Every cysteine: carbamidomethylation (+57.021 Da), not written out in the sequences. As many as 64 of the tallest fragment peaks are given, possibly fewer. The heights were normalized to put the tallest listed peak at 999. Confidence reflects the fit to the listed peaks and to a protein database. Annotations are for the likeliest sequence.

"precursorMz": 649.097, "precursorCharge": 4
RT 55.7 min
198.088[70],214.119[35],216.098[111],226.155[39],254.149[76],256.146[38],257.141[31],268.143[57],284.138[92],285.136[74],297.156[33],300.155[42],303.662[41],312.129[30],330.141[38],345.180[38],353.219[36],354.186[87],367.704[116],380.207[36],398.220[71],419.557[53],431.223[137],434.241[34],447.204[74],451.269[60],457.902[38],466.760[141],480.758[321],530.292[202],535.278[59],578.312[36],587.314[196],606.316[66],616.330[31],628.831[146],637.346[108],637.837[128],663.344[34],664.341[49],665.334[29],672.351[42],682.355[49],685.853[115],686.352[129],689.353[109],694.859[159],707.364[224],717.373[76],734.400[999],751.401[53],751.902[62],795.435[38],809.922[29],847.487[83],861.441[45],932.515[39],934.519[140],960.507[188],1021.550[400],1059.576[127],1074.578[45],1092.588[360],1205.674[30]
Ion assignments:
198.088: internal-NT-18
214.119: internal-VN
216.098: internal-NT
254.149: internal-PGV
256.146: internal-PW-28
257.141: a2
268.143: b4^2
284.138: internal-PW
285.136: b2
303.662: b5^2
312.129: internal-NTN-18
330.141: internal-NTN
345.180: b6-18^2
353.219: internal-PGVV
354.186: b6^2
367.704: y5^2
380.207: b3-18
398.220: b3
431.223: b8^2
434.241: y3-17
447.204: internal-PWY
451.269: y3
480.758: b9^2
530.292: b10^2
535.278: b4
578.312: b11-18^2
587.314: b11^2
606.316: b5
628.831: b12-18^2
637.346: y4
637.837: b12^2
685.853: b13-18^2
686.352: b13-17^2
689.353: b6-18
694.859: b13^2
707.364: b6
717.373: y5-17
734.400: y5
751.401: b14^2
751.902: b14^2 iso1
847.487: y6
861.441: b8
932.515: a9
934.519: y7
960.507: b9
1021.550: y8
1059.576: b10
1074.578: y9-18
1092.588: y9
1205.674: y10
Possible identities:
1. HFIHATPGVVNTNIASSLPWYLR 99%
Modified residues: none
Elemental formula: C121H181N33O31
Monoisotopic mass: 2592.3601 Da
Backbone bonds with an ion: 18 of 22
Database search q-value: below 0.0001
Neutral mass: 2592.359 Da

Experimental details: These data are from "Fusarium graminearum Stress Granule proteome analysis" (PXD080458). Taxon: Fusarium graminearum. Stress granule-enriched fraction separated by SDS-PAGE; bands excised and trypsin digested; EASY-nLC-1000 with PepMap C18, 90 min gradient; Q Exactive, positive mode, data-dependent top-10 HCD. The sample: extract: stress granule-enriched fraction. Digested with trypsin. Mass spectrometer used: Q Exactive.